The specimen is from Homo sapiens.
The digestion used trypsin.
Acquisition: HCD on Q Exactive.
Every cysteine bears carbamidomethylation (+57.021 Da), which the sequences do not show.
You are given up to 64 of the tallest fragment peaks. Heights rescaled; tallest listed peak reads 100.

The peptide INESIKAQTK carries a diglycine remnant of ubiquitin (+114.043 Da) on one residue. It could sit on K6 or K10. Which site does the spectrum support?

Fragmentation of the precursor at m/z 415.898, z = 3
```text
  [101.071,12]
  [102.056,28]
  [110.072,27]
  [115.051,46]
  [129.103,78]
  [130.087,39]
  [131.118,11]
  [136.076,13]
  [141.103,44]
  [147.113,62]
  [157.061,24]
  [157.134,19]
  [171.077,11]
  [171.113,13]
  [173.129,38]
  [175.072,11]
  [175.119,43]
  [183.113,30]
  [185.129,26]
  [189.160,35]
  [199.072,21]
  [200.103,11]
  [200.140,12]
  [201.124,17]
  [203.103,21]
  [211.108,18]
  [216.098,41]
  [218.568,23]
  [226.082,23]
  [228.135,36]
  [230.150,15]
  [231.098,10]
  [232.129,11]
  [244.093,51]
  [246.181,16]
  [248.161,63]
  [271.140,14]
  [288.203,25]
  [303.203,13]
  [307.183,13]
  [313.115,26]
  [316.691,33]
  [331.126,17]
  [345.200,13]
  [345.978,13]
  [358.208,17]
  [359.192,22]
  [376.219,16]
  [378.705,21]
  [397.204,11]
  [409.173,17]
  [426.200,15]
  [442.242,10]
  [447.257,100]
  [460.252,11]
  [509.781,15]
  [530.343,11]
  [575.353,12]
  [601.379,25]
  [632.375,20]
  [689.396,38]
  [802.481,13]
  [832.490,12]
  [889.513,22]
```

Position of the modification: K6. Written out: INESIK[GG]AQTK. Judged by y(1)+ at 147.113, y(2)+ at 248.161 and y(4)+ at 447.257, the fit is to K6 and not to K10.

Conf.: firm
Assigned peaks: 447.257 [y(4)+], 129.103 [y(1)-H2O+], 248.161 [y(2)+], 147.113 [y(1)+], 130.087 [y(1)-NH3+], 689.396 [y(5)+], 228.135 [b(2)+], 102.056 [immonium E], 313.115 [int NES-H2O], 889.513 [y(7)+], 359.192 [y(3)-NH3+], 211.108 [b(2)-NH3+], 358.208 [y(3)-H2O+], 331.126 [int NES], 376.219 [y(3)+], 230.150 [y(2)-H2O+], 509.781 [y(8)++], 426.200 [b(4)-H2O+], 345.200 [y(5)++], 802.481 [y(6)+], 200.140 [a(2)+], 101.071 [immonium Q], 442.242 [int K[GG]AQ]